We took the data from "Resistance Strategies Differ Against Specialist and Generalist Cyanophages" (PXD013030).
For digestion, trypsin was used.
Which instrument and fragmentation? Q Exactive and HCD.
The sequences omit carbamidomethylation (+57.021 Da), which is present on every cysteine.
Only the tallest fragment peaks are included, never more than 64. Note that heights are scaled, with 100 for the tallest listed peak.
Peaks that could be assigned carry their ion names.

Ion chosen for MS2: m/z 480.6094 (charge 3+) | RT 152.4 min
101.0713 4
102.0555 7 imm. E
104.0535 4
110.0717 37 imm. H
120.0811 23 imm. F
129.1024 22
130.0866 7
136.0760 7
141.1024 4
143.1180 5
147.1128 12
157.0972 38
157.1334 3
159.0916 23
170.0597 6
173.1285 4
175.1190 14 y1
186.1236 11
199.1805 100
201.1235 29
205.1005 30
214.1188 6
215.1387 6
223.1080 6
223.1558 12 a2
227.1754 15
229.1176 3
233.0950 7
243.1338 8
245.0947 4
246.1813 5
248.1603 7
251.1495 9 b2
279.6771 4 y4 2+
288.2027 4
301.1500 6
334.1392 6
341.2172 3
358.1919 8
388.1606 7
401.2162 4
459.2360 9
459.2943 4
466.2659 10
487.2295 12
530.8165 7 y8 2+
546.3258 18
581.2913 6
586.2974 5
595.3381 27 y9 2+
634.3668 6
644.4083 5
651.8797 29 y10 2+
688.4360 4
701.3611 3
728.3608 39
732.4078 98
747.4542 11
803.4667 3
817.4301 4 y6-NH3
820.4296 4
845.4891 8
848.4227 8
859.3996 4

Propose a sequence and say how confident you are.
HLELIFEINRR
Confidence in the match: 98%
Alternative assignments: -